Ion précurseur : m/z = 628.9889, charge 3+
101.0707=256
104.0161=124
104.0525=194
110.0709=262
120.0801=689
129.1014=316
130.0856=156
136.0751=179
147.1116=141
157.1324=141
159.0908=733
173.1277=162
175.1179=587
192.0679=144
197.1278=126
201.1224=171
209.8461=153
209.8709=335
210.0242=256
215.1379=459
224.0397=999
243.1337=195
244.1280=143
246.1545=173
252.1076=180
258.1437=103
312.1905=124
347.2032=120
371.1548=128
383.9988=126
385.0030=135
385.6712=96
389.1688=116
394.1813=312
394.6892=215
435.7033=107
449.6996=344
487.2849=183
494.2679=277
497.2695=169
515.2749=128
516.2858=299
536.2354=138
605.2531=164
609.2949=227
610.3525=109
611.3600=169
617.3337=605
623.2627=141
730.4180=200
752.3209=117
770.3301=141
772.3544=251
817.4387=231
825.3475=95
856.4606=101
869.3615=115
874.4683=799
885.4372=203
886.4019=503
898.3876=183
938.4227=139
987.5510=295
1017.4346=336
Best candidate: NHHFSFQLGSLTNINR, probability 0.99
Mods: none
Error: +3.1 ppm
Share of listed intensity explained: 40%
Precursor neutral mass: 1883.945 Da
Order taken from the database: N1-H2, N13-N15
Identified fragments:
* 175.1179 = y1
* 516.2858 = y4
* 617.3337 = y5
* 730.4180 = y6
* 817.4387 = y7
* 874.4683 = y8
* 987.5510 = y9
* 252.1076 = b2
* 389.1688 = b3
* 536.2354 = b4
* 623.2627 = b5
* 770.3301 = b6
* 385.6712 = b6^2
* 898.3876 = b7
* 449.6996 = b7^2
* 856.4606 = y8-H2O
* 371.1548 = b3-H2O
* 605.2531 = b5-H2O
* 752.3209 = b6-H2O
* 258.1437 = internal-LGS
* 101.0707 = immonium Q
* 110.0709 = immonium H
* 120.0801 = immonium F

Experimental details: Proteins were digested with trypsin. Acquired on Q Exactive HF.